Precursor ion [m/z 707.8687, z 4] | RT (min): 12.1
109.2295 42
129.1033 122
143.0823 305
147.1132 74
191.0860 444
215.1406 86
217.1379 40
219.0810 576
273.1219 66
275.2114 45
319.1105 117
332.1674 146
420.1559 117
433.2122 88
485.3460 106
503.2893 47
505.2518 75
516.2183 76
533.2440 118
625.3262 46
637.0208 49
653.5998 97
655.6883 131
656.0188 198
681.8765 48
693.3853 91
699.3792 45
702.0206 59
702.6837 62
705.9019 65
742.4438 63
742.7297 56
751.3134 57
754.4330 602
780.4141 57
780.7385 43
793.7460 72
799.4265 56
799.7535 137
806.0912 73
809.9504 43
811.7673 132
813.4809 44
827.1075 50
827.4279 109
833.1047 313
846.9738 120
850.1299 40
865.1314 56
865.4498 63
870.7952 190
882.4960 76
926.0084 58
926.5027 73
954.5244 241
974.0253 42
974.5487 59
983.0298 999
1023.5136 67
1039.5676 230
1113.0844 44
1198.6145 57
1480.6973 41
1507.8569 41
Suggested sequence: SMITGNM[Oxidation]IGGSAGQPPKKDEAAGEPLKK
Assignment confidence: 99%
Alternatives: none
Formula: C119H202N34O41S2
Intensity explained: 78%
Backbone bonds with an ion: 18 of 27
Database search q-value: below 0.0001
Order taken from the database: S1-M2, G13-Q14, P16-E20, A22-E24, P25-L26
Peak assignments: y1-H2O (129.1033), AA internal (143.0823), y1 (147.1132), a2 (191.0860), IT internal (215.1406), b2 (219.0810), TGN internal (273.1219), y2 (275.2114), GNM[Oxidation] internal (319.1105), b3 (332.1674), TGNM[Oxidation] internal (420.1559), b4 (433.2122), y4 (485.3460), y14+++ (503.2893), y20+++ (655.6883), y20+++ M+1 (656.0188), y21+++ (693.3853), y13++ (705.9019), y7 (742.4438), b7 (751.3134), y14++ (754.4330), y23+++ (780.4141), y24+++ (799.4265), y15-NH3++ (809.9504), y8 (813.4809), y25+++ (833.1047), y16++ (846.9738), y26+++ (870.7952), y17++ (882.4960), y18++ (926.0084), y18++ M+1 (926.5027), y19++ (954.5244), y20-H2O++ (974.0253), y20++ (983.0298), y21++ (1039.5676), y22++ (1113.0844), y24++ (1198.6145), y14 (1507.8569)

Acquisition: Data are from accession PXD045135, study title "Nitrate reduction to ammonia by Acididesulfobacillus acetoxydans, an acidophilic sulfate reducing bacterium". The material is from Acididesulfobacillus acetoxydans. Sample conditions: strain: DSM 29876; material: cells; medium: anoxic basal medium with glycerol and yeast extract; time: mid-exponential phase; treatment: sulfate as electron acceptor (20 mM sulfate). Proteins were cut into peptides with trypsin. Precursors were fragmented using HCD; instrument: Orbitrap Exploris 480.